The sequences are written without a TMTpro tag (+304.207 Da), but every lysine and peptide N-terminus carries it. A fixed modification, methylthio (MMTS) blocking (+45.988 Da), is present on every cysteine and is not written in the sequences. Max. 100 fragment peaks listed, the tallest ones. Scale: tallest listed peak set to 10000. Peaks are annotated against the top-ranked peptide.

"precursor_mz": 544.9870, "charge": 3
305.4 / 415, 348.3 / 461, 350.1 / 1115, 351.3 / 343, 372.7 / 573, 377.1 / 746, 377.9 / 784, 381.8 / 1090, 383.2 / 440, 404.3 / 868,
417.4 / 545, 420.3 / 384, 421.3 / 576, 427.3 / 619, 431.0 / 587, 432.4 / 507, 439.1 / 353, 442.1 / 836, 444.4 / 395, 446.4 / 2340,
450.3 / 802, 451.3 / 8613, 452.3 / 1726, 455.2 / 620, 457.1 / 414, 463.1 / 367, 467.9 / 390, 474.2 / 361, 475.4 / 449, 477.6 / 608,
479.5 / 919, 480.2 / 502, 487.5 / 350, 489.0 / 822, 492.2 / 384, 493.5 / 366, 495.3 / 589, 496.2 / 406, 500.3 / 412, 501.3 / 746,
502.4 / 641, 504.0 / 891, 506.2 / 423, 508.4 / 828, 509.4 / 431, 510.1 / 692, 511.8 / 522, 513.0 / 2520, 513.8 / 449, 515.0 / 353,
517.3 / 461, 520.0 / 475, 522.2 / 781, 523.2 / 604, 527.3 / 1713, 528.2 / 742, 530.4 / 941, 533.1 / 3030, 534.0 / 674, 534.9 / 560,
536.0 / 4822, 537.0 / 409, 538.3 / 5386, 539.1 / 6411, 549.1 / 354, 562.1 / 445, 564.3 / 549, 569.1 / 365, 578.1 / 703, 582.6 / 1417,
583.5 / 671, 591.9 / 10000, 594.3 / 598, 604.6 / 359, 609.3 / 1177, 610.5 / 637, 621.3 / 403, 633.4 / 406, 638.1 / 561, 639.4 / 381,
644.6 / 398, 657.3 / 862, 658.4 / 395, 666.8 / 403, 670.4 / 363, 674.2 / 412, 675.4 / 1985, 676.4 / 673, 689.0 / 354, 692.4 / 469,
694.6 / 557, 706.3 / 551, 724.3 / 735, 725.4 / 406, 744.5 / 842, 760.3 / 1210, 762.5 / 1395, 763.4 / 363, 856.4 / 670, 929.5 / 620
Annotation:
- y1+, 451.3
- y2+, 538.3
- y3+, 609.3
- y4+, 724.3
- y6++, 479.5
- y7++, 536.0
- b1+, 404.3
- b4+, 675.4
- b5+, 762.5
- b5++, 381.8
- b7++, 513.0
- b9++, 591.9
- y7-H2O++, 527.3
- b4-H2O+, 657.3
- b5-H2O+, 744.5
- b6-H2O++, 446.4
- b7-H2O++, 504.0
- p-H2O+++, 539.1
- y1+ iso1, 452.3
- b4-H2O+ iso1, 658.4
- b4+ iso1, 676.4
- y4+ iso1, 725.4
- b5+ iso1, 763.4
Best candidate: VASISFDASK (very strong, 99%)
Mods: only the fixed ones; Chemical formula: C61[13C]14H123N13[15N]4O22; Calculated mass: 1631.9380 Da; Precursor mass error: +0.7 ppm; Intensity explained: 55%; Bond coverage: 8 of 9; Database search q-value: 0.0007; Protein: Transmembrane protein 131 (TMEM131, Q92545); Protein positions: 388-397; Organism: Homo sapiens

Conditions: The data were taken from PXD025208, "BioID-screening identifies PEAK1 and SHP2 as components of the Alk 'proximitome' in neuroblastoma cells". Sample species: Homo sapiens. Experimental condition: strain: neuroblastoma cell line expressing inducible ALK-BirA*; material: cells; extract: streptavidin pull-down of biotinylated proteins. Peptides were generated by digestion with trypsin. MS2 spectra: CID, acquired on Orbitrap Fusion Lumos. Fragment tolerance: 0.5 m/z.